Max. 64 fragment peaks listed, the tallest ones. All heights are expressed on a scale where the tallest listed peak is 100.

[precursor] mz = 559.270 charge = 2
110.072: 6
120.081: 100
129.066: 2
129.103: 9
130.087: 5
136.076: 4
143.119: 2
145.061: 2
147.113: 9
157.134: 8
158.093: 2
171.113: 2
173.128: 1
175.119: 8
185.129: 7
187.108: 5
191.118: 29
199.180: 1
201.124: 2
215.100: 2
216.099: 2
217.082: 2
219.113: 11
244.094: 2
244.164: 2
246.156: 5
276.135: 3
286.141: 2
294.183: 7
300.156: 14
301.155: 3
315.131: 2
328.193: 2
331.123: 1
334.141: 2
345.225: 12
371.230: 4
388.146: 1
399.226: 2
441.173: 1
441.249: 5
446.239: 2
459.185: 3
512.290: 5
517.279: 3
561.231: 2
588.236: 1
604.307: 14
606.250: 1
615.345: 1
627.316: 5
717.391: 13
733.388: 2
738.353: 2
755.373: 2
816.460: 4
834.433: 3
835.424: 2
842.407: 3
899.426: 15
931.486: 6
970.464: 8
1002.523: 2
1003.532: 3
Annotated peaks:
imm(F): 120.081
a(2): 191.118
y(8): 899.426
b(2): 219.113
y(1): 147.113
y(1)-18: 129.103
y(9): 970.464
y(2): 294.183
y(4): 512.290
y(3): 441.249
y(5): 627.316
y(1)-17: 130.087
y(7): 842.407
b(3): 276.135
y(6)-17: 738.353
int DAF: 334.141
y(6): 755.373
int QD: 244.094
int SQ: 216.099
int GS: 145.061
int AG: 129.066
int QDA: 315.131
b(6): 606.250
int GSQD: 388.146
b(6)-18: 588.236
int SQD: 331.123
Call: FAGSQDAFFK (confidence 99%)
Modifications: none
Chemical formula: C53H72N12O15
Intensity explained: 60%

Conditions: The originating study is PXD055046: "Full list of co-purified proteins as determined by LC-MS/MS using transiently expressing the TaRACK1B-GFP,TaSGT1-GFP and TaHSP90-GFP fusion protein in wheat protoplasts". Organism of origin: Triticum aestivum. Sample details: material: protoplasts; genotype: transient expression of TaSGT1-GFP; treatment: bait TaSGT1-GFP; time: 16 h after transfection; extract: immunoprecipitation eluate. The protease here was trypsin. Dissociation method: HCD.